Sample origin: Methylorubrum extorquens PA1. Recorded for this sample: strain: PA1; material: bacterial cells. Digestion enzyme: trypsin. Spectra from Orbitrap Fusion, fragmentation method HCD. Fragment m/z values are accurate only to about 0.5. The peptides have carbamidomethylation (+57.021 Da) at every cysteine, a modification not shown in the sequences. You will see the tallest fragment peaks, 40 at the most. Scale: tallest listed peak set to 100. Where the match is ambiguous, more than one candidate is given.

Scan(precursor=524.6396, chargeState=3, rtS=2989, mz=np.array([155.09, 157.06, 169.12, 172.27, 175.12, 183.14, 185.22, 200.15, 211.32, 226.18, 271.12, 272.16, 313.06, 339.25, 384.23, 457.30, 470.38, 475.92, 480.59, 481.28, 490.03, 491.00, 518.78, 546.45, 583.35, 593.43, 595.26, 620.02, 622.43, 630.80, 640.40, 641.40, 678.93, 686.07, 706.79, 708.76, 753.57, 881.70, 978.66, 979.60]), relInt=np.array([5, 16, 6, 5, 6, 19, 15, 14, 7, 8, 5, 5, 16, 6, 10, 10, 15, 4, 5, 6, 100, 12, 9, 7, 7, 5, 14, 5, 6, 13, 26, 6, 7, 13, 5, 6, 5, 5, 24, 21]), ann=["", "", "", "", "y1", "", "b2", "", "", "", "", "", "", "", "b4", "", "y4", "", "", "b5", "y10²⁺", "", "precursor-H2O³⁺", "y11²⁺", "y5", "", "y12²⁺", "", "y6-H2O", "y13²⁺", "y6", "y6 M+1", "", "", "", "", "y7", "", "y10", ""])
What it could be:
* LAQAPLPGAIGIGHTR	secure, 99%
Modified residues: none
Formula: C70H118N22O19
Error: +1.7 ppm
From protein: Glutamine--fructose-6-phosphate aminotransferase [isomerizing] (glmS, B7KP50)
Residues: 58-73
Protein's organism: Methylorubrum extorquens
Measured neutral mass: 1570.897 Da
Order taken from the database: L1-A2, P7-A9, G13-T15